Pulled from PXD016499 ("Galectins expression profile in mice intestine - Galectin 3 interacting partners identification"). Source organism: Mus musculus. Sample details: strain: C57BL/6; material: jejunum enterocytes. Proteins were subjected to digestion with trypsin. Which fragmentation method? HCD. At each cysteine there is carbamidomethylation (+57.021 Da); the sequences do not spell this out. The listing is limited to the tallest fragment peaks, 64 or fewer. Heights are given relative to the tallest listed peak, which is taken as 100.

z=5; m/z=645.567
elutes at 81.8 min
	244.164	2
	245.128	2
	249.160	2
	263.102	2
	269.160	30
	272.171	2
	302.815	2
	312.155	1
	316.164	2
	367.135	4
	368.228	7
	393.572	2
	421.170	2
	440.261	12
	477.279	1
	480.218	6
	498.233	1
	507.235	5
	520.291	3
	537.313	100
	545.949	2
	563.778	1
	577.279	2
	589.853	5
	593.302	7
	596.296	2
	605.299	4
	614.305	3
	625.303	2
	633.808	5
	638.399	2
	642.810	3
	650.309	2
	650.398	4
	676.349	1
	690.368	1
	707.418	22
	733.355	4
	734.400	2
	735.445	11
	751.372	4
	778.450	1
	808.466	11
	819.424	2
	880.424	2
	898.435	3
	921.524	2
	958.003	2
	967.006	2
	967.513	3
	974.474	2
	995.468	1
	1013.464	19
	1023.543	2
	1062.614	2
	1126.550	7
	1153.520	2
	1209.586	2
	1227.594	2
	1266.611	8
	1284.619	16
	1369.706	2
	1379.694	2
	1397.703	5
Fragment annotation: no assignments
Ranked matches: no peptide assigned
Measured neutral mass: 3222.799 Da